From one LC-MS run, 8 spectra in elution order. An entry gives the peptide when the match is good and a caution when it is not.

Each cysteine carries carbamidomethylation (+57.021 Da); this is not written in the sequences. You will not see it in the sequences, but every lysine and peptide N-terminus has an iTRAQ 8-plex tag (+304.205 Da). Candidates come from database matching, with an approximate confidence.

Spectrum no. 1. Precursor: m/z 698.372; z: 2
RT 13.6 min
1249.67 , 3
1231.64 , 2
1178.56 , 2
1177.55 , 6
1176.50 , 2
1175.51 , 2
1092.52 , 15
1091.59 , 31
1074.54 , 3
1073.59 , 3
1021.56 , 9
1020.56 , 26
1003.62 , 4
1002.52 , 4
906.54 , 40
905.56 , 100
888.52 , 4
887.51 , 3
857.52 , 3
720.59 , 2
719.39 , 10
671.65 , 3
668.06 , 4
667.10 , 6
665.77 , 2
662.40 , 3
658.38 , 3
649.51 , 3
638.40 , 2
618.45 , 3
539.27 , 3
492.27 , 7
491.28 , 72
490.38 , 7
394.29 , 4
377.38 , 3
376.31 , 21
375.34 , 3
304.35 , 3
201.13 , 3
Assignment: AN(deam)GETSVGTVR (0.98)
Chemical formula: C50[13C]7H98N17[15N]O22; Calculated monoisotopic mass: 1394.7308 Da
Peak annotations:
- y9, 905.56
- b2, 491.28
- y9 13C, 906.54
- y10, 1020.56
- b1, 376.31
- y7, 719.39
- b8, 1021.56
- b2 13C, 492.27
- y10-H2O, 1002.52
- y9-NH3, 888.52
- b1 13C, 377.38
- y6, 618.45
- y9-H2O, 887.51
- a4, 649.51
- y3, 375.34
- y7 13C, 720.59

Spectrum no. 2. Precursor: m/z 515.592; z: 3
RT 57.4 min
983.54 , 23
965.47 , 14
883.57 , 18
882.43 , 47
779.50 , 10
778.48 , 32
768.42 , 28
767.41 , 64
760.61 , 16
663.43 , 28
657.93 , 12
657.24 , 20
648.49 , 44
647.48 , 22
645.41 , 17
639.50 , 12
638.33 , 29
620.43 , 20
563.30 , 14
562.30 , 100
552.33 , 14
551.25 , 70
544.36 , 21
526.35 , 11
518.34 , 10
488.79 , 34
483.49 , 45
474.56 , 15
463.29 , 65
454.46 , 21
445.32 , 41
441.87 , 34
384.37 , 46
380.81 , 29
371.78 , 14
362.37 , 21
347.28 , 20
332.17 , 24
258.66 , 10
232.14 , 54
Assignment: GTVTD(-h2o)FSGFDGR (0.60) or GTVTDFS(-h2o)GFDGR (0.25) or other (0.15)
The peaks do not settle the modification site.
Peak annotations for the first candidate:
- b3, 562.30
- y5, 551.25
- b2, 463.29
- y2, 232.14
- y8, 882.43
- b10-H2O^2+, 648.49
- b2-H2O or b6-H2O^2+, 445.32
- b7-H2O^2+, 488.79
- y8^2+, 441.87
- y6, 638.33
- b4, 663.43
- y9, 983.54
- b1, 362.37
- b3-H2O, 544.36
- b6^2+, 454.46
- y3, 347.28
- b10^2+, 657.24
- y8 13C, 883.57
- b4-H2O, 645.41
- y9-H2O, 965.47
- b3 13C, 563.30
- y5 13C, 552.33
- y6 13C, 639.50
- b8^2+, 526.35

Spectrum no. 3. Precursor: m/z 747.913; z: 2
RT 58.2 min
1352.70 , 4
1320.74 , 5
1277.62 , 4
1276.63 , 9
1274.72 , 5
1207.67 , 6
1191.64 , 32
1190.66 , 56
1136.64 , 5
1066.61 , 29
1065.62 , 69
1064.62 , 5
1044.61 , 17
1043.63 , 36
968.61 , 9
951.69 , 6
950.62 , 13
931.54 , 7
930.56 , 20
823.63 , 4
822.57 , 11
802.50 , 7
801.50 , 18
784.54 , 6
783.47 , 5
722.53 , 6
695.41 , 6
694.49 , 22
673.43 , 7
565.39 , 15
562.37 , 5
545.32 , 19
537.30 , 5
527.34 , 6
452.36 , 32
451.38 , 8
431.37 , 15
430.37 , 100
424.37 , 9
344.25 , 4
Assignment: FLEQQN(deam)AALR (0.98)
Chemical formula: C59[13C]7H107N18[15N]O20; Calculated monoisotopic mass: 1493.8145 Da
Peak annotations:
- y4, 430.37
- b6, 1065.62
- b8-NH3, 1190.66
- y9, 1043.63
- b8-NH3 13C, 1191.64
- b1, 452.36
- b6 13C, 1066.61
- b3, 694.49
- y8, 930.56
- y5, 545.32
- y7, 801.50
- y9 13C, 1044.61
- y4 13C, 431.37
- b2, 565.39
- b5, 950.62
- b4, 822.57
- a1, 424.37
- y6, 673.43
- y8 13C, 931.54
- y7 13C, 802.50
- b3 13C, 695.41
- b5 13C, 951.69
- y7-NH3, 784.54
- b8, 1207.67
- y5-H2O, 527.34
- b9, 1320.74
- y7-H2O, 783.47
- a2, 537.30
- b7, 1136.64
- b4 13C, 823.63

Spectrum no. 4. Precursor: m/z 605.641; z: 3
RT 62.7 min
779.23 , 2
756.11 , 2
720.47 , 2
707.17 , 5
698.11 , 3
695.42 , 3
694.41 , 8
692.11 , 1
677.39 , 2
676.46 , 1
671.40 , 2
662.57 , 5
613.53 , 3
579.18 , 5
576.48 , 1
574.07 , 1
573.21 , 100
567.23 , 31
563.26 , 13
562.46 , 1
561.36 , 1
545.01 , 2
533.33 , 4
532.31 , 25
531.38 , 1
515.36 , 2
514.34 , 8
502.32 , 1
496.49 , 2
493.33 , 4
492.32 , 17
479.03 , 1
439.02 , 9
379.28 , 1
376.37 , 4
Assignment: ASS(ph)PPDRIDIFGR (0.85) or AS(ph)SPPDRIDIFGR (0.10)
The peaks do not settle the modification site.
Chemical formula: C69[13C]7H124N22[15N]O26P; Calculated monoisotopic mass: 1813.9031 Da
Peak annotations for the first candidate:
- parent-H3PO4^3+, 573.21
- b3-H3PO4, 532.31
- y4, 492.32
- y7^2+, 439.02
- b9^2+, 662.57
- y4 13C, 493.33
- b3-H3PO4 13C, 533.33
- b1, 376.37
- b9-H3PO4^2+, 613.53
- y9^2+, 545.01

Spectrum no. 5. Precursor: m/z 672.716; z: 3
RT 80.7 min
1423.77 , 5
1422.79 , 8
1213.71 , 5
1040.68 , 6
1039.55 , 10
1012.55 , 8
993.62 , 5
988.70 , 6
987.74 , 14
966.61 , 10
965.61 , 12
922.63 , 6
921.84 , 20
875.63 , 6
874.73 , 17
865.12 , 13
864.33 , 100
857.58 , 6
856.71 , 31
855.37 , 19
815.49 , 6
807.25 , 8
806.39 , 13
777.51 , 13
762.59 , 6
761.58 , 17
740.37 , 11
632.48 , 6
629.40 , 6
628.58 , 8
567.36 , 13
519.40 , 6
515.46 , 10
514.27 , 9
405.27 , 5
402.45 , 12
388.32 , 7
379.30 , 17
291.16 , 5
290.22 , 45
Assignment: TLLELIPELREN(deam)DR (0.99)
Chemical formula: C81[13C]7H150N23[15N]O29; Calculated monoisotopic mass: 2015.1206 Da
Peak annotations:
- b12^2+, 864.33
- y2, 290.22
- b5-H2O, 856.71
- b13^2+, 921.84
- b12-H2O^2+, 855.37
- b5, 874.73
- b4, 761.58
- b6, 987.74
- y13^2+ or b11^2+, 806.39
- y6^2+, 402.45
- y8^2+, 515.46
- y10^2+, 628.58
- y8-NH3, 1012.55
- y3-NH3, 388.32
- b3, 632.48
- b4 13C, 762.59
- b5 13C, 875.63
- b5-H2O 13C, 857.58
- b2, 519.40
- b6 13C, 988.70
- y3, 405.27
- b8, 1213.71

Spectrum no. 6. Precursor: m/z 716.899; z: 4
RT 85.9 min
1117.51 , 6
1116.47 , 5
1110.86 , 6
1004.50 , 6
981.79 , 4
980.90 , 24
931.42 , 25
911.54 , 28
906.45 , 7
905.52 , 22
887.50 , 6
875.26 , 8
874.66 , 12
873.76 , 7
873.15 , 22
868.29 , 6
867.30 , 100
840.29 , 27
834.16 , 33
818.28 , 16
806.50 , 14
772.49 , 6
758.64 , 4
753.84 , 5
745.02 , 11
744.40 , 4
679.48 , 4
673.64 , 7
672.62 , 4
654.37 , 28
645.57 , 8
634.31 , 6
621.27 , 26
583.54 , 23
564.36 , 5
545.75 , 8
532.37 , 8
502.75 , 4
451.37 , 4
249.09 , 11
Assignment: NIILEEGKEILVGDVGQTVDD (0.99)
Chemical formula: C111[13C]14H210N30[15N]2O43; Calculated monoisotopic mass: 2863.5640 Da
Peak annotations:
- b11^2+, 931.42
- b12^2+, 980.90
- y9, 905.52
- b9^2+, 818.28
- b10^2+, 874.66
- y2, 249.09
- b3, 645.57
- b2, 532.37
- y9 13C, 906.45
- y10, 1004.50
- y11, 1117.51
- y18^2+, 1110.86
- y6, 634.31
- b15^2+, 1116.47
- b4, 758.64

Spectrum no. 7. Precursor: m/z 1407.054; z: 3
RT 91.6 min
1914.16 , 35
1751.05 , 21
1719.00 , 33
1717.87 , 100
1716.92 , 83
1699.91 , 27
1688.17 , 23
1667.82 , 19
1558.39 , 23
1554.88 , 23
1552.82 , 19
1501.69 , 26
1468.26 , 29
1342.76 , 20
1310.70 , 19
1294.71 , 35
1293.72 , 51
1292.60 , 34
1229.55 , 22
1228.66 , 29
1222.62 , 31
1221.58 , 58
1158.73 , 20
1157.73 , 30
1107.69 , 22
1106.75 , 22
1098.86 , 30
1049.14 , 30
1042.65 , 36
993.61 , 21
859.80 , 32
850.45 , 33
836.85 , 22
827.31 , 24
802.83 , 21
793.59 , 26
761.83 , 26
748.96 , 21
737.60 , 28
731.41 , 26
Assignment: KFTLM(ox)EQTLPVTVYEMDFLADLM(diox)DNSELIR (0.15) or KFTLM(ox)EQTLPVTVYEM(diox)DFLADLMDNSELIR (0.10) or KFTLMEQTLPVTVYEM(ox)DFLADLM(diox)DNSELIR (0.10) or other (0.65)
The peaks do not settle the modification site.
Peak annotations for the first candidate:
- b9 13C, 1717.87
- b9, 1716.92
- b4, 1098.86
- b5-NH3, 1228.66
- b1, 737.60
- b9-NH3, 1699.91
- y6, 731.41
- b5-NH3 13C, 1229.55
- b8^2+, 802.83

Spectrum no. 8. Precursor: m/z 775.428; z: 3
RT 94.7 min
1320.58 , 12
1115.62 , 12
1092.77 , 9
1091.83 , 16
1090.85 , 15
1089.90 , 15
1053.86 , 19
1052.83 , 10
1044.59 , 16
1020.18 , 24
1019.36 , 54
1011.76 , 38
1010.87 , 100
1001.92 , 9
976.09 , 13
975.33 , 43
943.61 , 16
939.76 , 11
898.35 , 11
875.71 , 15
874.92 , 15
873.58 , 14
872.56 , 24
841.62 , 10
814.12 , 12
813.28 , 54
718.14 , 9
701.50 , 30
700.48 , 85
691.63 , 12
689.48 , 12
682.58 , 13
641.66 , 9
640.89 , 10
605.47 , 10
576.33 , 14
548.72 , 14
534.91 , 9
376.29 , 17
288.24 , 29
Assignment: none found

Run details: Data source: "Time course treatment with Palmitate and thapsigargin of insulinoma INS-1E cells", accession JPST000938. Taxonomy: Rattus rattus. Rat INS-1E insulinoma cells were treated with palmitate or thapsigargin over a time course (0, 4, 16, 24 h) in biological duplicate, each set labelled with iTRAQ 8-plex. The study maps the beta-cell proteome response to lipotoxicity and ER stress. The sample: material: INS-1E insulinoma cells; strain: INS-1E. Digestion protease: trypsin. Fragmentation: CID; instrument: LTQ Orbitrap Velos. Fragment masses are of low resolution, good to about 0.5 m/z.